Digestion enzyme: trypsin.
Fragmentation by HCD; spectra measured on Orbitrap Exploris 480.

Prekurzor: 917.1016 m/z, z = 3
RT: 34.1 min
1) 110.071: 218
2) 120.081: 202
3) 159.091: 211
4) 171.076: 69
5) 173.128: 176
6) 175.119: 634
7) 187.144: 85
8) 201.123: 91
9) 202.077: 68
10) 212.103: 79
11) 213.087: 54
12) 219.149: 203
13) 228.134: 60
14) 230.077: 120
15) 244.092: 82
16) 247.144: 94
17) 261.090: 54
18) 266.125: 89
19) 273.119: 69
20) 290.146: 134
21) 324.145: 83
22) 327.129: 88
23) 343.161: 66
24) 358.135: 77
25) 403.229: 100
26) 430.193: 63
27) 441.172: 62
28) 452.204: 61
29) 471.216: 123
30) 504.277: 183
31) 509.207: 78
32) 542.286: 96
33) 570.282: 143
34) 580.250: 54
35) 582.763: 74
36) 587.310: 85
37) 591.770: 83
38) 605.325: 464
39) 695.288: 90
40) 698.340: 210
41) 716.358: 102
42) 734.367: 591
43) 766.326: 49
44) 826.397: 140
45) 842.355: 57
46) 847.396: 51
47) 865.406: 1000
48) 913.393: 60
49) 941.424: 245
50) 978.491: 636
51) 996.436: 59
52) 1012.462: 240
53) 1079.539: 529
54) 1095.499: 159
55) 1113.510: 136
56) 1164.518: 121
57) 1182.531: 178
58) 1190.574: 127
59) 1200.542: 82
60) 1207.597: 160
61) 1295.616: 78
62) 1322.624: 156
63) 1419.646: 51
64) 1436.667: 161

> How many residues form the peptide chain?
23 amino acid residues.

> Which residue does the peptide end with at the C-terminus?
R = arginine.

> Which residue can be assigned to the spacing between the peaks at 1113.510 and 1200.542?
The two peaks differ by 87.032; this matches serine (S), residue mass 87.032.

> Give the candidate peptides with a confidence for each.
VFWHQQDATSLNDQTLMETTLDR
Posterior probability: 0.99
Other contenders: n/a

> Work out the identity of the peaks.
175.119: y1 +R
290.146: y2 +D
403.229: y3 +L
504.277: y4 +T
605.325: y5 +T
734.367: y6 +E
865.406: y7 +M
978.491: y8 +L
1079.539: y9 +T
1207.597: y10 +Q
1322.624: y11 +D
1436.667: y12 +N
247.144: b2 +VF
570.282: b4 +WH
698.340: b5 +Q
826.397: b6 +Q
941.424: b7 +D
471.216: b7++
1012.462: b8 +A
1113.510: b9 +T
1200.542: b10 +S
273.119: y2-NH3
587.310: y5-H2O
716.358: y6-H2O
847.396: y7-H2O
1190.574: y10-NH3
1419.646: y12-NH3
1095.499: b9-H2O
1182.531: b10-H2O
591.770: b10-H2O++
1295.616: b11-H2O
219.149: a2
542.286: a4
173.128: SL-CO internal
201.123: SL internal
228.134: LN internal
230.077: ND internal
244.092: QD internal
261.090: ME internal
266.125: HQ internal
324.145: WH internal
343.161: LND internal
358.135: NDQ internal
430.193: SLND internal
452.204: WHQ internal
509.207: HQQD internal
110.071: imm(H)
120.081: imm(F)
159.091: imm(W)

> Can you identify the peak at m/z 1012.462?
mz=1012.462; ion=b8; description=the first 8 residues (VFWHQQDA), charge 1+

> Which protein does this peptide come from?
Biopolymer transporter ExbD (EU348_01925, A0A411DI18, Chryseobacterium indologenes), residues 89 to 111.

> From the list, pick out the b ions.
b2, b4, b5, b6, b7, b8, b9 and b10.